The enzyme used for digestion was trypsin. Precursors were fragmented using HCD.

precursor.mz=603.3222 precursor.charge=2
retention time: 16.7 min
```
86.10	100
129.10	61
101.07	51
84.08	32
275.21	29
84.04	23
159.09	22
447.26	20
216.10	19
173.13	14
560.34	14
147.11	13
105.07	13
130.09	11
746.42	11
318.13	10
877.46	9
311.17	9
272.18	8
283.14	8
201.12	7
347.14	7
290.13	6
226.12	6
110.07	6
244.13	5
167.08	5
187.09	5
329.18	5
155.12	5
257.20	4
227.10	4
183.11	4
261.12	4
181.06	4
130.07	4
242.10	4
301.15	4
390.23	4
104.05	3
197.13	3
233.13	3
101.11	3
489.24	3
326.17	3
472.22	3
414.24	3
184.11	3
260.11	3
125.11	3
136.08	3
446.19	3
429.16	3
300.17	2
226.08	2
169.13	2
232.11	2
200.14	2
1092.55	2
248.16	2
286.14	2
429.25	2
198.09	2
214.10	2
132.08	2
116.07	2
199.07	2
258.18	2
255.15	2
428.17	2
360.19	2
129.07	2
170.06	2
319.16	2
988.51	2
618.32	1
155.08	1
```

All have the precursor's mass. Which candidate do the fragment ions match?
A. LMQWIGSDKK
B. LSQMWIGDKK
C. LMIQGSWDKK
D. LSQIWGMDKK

Option B, LSQMWIGDKK. Ion matches (b and y): 4 for A, 10 for B, 4 for C and 7 for D.

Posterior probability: 99%
Fragment matches: {"imm. Q-NH3": 84.04, "imm. K-NH3": 84.08, "imm. L/I": 86.10, "imm. Q": 101.07, "imm. K": 101.11, "imm. M": 104.05, "y_1-H2O+": 129.10, "y_1-NH3+": 130.09, "y_1+": 147.11, "imm. W": 159.09, "a_2+": 173.13, "b_2-H2O+": 183.11, "int SQ-H2O": 198.09, "b_2+": 201.12, "int SQ": 216.10, "int QM-CO": 232.11, "int DK": 244.13, "y_2-H2O+": 257.20, "y_2-NH3+": 258.18, "int QM": 260.11, "int WI-CO": 272.18, "y_2+": 275.21, "int IGD": 286.14, "int MW-CO": 290.13, "int WI": 300.17, "int GDK": 301.15, "b_3-H2O+": 311.17, "int MW": 318.13, "b_3+": 329.18, "int SQM": 347.14, "y_3+": 390.23, "int IGDK": 414.24, "y_4-H2O+": 429.25, "int QMW": 446.19, "y_4+": 447.26, "int WIGD": 472.22, "y_5+": 560.34, "y_6+": 746.42, "y_7+": 877.46, "y_9+": 1092.55}